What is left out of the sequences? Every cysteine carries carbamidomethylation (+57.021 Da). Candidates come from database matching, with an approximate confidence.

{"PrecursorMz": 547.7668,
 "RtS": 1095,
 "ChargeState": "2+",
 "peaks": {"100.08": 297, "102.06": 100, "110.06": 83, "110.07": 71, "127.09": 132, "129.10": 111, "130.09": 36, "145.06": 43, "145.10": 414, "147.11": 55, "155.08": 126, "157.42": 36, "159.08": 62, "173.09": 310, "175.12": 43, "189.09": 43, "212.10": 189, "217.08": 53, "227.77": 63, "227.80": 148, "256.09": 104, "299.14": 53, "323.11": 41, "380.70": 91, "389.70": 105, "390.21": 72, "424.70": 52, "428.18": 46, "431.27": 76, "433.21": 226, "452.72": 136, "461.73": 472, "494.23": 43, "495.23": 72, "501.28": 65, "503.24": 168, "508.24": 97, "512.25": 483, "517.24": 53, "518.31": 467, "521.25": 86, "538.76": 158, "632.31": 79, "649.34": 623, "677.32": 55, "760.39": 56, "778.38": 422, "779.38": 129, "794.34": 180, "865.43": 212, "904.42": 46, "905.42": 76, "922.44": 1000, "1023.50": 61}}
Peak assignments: 147.11: y1 +K, 431.27: y3 +QR, 518.31: y4 +S, 649.34: y5 +M, 778.38: y6 +E, 389.70: y6++, 865.43: y7 +S, 433.21: y7++, 922.44: y8 +G, 461.73: y8++, 1023.50: y9 +T, 512.25: y9++, 173.09: b2 +AT, 129.10: y1-H2O, 130.09: y1-NH3, 501.28: y4-NH3, 632.31: y5-NH3, 760.39: y6-H2O, 380.70: y6-H2O++, 424.70: y7-NH3++, 904.42: y8-H2O, 905.42: y8-NH3, 452.72: y8-H2O++, 503.24: y9-H2O++, 155.08: b2-H2O, 212.10: b3-H2O, 299.14: b4-H2O, 428.18: b5-H2O, 145.10: a2, 538.76: precursor-H2O++, 145.06: internal GS, 159.08: internal TG, 189.09: internal SE-CO, 217.08: internal SE, 102.06: Imm-E
Hits:
1. ATGSEMSQRK [99%]
Modified residues: none | Chemical formula: C42H75N15O17S | Error: +0.4 ppm | Share of listed intensity explained: 79% | Bonds covered: 8 of 9 | Organism: Mus musculus | Order taken from the database: Q8-R9

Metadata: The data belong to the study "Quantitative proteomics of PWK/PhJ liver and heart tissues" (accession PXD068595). The sample material stems from Mus musculus. Digestion was done with trypsin. Spectra were recorded on Orbitrap Exploris 480 using HCD fragmentation.